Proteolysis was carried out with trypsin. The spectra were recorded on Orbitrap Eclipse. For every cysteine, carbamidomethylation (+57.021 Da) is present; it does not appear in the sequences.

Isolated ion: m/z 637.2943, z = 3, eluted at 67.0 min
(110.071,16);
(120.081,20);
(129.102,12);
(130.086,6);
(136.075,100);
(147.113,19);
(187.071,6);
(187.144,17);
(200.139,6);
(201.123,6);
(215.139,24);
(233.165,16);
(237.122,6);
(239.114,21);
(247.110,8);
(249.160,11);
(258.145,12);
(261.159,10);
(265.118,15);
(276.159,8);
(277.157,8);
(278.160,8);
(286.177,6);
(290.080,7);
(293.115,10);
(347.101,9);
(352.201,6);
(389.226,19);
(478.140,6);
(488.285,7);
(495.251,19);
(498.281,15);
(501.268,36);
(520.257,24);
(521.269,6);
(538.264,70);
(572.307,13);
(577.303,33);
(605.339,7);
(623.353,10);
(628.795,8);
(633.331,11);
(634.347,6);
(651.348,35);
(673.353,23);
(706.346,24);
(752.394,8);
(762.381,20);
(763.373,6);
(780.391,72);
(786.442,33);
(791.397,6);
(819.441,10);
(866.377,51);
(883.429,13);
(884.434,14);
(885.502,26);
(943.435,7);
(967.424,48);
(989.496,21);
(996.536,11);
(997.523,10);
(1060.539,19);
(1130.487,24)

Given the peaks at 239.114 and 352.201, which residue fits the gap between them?
Observed 113.087, residue mass 113.084, matched to leucine or isoleucine (L/I).

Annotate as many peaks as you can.
147.113 y1 +K | 276.159 y2 +E | 577.303 y5 +GML | 706.346 y6 +E | 866.377 y7 +C | 967.424 y8 +T | 1130.487 y9 +Y | 239.114 b2 +HT | 352.201 b3 +I | 538.264 b5 +AD | 651.348 b6 +I | 780.391 b7 +E | 129.102 y1-18 | 130.086 y1-17 | 258.145 y2-18 | 520.257 b5-18 | 633.331 b6-18 | 762.381 b7-18 | 623.353 a6 | 752.394 a7 | 187.071 int AD | 187.144 int TI-28 | 215.139 int TI | 237.122 int YT-28 | 247.110 int YT-18 | 265.118 int YT | 286.177 int TIA | 290.080 int CE | 293.115 int EY | 347.101 int CEG | 478.140 int CEGM | 110.071 H immonium | 136.075 Y immonium

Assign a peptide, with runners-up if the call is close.
- HTIADIEYTCEGMLEK (confidence 99%)

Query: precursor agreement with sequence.
The theoretical m/z is 637.2939, which gives an error of +0.7 ppm.

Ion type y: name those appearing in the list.
y1, y2, y5, y6, y7, y8 and y9.

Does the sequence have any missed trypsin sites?
There are none.